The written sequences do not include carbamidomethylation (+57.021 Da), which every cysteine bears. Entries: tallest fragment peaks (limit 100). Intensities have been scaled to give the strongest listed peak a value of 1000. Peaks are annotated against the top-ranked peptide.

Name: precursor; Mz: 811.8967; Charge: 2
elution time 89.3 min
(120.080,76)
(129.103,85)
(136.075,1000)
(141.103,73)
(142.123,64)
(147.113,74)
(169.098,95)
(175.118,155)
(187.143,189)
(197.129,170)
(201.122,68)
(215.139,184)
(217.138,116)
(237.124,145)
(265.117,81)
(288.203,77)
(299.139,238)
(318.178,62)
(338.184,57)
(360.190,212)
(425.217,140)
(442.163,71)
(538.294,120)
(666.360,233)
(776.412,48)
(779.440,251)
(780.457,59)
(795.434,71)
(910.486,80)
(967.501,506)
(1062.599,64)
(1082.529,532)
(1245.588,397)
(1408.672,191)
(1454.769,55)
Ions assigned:
ion	m/z
y1	175.12
y2	338.18
y3	425.22
y4	538.29
y5	666.36
y6	779.44
y7	910.49
y8	967.50
y9	1082.53
y10	1245.59
y11	1408.67
b2	215.14
b2-H2O	197.13
b3-H2O	360.19
a2	187.14
internal LS	201.12
internal TY-CO	237.12
internal TY	265.12
internal YYD	442.16
immonium Y	136.08
Candidate: LTYYDGMIQLSYR [very strong]
Mods: none
Elemental formula: C74H111N17O22S
Calculated monoisotopic mass: 1621.7810 Da
Bonds covered: 11 of 12
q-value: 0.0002
Protein: Cation-independent mannose-6-phosphate receptor (Igf2r, G3V824)
Protein's organism: Rattus norvegicus
Measured neutral mass: 1621.779 Da

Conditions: Taxonomy: Rattus norvegicus. Recorded for this sample: material: neonatal cardiomyocyte and sympathetic neuron co-culture cells; treatment: co-culture with sympathetic stellate neurons. Protease for the digest: trypsin. Which instrument? Q Exactive.